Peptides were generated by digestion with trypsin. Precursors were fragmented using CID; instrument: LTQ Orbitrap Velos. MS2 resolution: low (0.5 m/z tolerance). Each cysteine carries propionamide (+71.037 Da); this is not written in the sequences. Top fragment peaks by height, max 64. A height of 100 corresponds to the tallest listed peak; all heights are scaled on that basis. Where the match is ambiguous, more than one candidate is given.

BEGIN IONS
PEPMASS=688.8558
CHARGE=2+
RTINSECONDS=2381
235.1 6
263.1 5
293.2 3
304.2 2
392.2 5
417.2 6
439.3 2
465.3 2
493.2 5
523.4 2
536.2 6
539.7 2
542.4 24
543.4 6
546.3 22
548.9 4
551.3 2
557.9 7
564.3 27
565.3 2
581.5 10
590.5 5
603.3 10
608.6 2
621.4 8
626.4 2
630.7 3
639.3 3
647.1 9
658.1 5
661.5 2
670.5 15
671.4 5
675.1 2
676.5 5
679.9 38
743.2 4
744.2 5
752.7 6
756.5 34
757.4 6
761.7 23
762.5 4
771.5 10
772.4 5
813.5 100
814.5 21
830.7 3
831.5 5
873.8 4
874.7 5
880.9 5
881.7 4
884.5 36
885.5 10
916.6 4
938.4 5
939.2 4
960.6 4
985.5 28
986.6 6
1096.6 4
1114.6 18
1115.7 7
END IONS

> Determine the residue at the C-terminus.
Arginine (R).

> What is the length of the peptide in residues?
It contains 12 residues.

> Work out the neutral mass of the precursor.
1375.697 Da, obtained as 2 × (m/z − 1.00728).

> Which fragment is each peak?
a2: 235.1
b2: 263.1
y2: 304.2
b3: 392.2
y3: 417.2
a4: 465.3
b4: 493.2
a5: 536.2
y4 or b5-H2O: 546.3
y10 2+: 557.9
b5: 564.3
b5 isotope: 565.3
b6-H2O: 603.3
b6: 621.4
y11 2+: 639.3
p-H2O 2+: 679.9
y6: 756.5
y6 isotope: 757.4
y7: 813.5
y7 isotope: 814.5
b8: 831.5
y8: 884.5
y8 isotope: 885.5
b9: 960.6
y9: 985.5
y9 isotope: 986.6
y10-H2O: 1096.6
y10: 1114.6
y10 isotope: 1115.7

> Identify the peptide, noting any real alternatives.
VYETAGPIEIER, firm

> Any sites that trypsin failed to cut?
Missed sites: 0.

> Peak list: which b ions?
b2, b3, b4, b5, b6, b8 and b9.